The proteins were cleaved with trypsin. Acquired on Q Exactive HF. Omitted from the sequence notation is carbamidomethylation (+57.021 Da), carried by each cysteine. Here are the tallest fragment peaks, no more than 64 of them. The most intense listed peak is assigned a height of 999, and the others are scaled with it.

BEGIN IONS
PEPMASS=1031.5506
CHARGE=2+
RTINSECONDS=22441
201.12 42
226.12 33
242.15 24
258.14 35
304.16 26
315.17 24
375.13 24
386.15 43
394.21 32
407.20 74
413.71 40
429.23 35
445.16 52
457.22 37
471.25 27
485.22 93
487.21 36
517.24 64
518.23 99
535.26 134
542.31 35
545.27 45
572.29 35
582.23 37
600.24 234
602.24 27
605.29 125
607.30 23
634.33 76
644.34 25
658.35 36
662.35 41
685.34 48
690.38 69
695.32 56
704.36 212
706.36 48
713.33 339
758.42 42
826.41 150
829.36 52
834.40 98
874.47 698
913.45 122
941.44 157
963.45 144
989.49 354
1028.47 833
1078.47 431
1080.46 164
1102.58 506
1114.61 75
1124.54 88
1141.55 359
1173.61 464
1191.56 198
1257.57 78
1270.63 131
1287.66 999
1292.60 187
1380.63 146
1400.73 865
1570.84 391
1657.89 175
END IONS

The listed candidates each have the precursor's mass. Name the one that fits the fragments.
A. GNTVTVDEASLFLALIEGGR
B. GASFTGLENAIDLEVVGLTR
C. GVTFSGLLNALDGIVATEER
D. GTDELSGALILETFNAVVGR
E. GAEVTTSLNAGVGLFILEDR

Answer: C (GVTFSGLLNALDGIVATEER). Counting the matched b and y ions gives 0 for A, 1 for B, 13 for C, 0 for D and 0 for E.

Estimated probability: 0.98
Labelled peaks: 201.12 (int(VT)); 258.14 (b3+); 304.16 (y2+); 605.29 (y5+); 662.35 (b7+); 704.36 (y6+); 874.47 (y8+); 989.49 (y9+); 1102.58 (y10+); 1173.61 (y11+); 1270.63 (y12-NH3+); 1287.66 (y12+); 1400.73 (y13+); 1570.84 (y15+); 1657.89 (y16+)
Likely co-fragmented peptide: DIPQCVDILSDILLNSTIDEEAVQMEK (3+), giving 407.20 (y3+); 535.26 (y4+); 713.33 (b6+); 941.44 (b8+); 963.45 (y8+); 1078.47 (y9+); 1191.56 (y10+); 1292.60 (y11+)